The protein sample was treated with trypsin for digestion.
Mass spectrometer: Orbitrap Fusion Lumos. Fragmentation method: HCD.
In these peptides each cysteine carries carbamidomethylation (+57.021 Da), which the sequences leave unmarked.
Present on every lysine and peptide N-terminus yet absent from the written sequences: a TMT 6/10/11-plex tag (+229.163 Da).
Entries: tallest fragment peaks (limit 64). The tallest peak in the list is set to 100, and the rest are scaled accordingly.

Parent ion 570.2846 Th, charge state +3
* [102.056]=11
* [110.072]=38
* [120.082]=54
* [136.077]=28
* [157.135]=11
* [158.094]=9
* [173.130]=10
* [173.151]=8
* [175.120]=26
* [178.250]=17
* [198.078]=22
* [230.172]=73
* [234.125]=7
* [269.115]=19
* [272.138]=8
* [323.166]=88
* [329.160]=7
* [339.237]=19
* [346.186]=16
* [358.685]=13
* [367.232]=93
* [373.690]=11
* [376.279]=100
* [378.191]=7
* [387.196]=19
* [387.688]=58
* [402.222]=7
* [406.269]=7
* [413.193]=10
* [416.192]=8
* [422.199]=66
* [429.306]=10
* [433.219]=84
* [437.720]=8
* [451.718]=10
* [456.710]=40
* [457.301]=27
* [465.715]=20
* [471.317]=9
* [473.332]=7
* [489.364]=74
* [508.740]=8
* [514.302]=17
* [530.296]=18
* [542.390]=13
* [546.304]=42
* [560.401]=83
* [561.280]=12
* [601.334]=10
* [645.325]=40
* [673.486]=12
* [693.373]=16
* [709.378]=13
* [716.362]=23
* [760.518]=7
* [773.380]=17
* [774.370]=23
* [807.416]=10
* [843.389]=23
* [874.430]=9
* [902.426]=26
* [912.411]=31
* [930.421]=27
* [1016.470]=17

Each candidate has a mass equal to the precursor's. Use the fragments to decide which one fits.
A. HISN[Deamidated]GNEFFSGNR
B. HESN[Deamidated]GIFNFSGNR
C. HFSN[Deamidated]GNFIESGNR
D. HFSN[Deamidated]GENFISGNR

Choice D, HFSN[Deamidated]GENFISGNR.

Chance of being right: 99%
Labelled peaks: 175.120 is y1+ | 346.186 is y3+ | 433.219 is y4+ | 546.304 is y5+ | 693.373 is y6+ | 807.416 is y7+ | 367.232 is b1+ | 514.302 is b2+ | 601.334 is b3+ | 716.362 is b4+ | 358.685 is b4++ | 773.380 is b5+ | 387.196 is b5++ | 902.426 is b6+ | 451.718 is b6++ | 1016.470 is b7+ | 508.740 is b7++ | 158.094 is y1-NH3+ | 272.138 is y2-NH3+ | 329.160 is y3-NH3+ | 416.192 is y4-NH3+ | 378.191 is b5-H2O++ | 339.237 is a1+ | 874.430 is a6+ | 102.056 is imm(E) | 110.072 is imm(H) | 120.082 is imm(F) | 230.172 is tag ion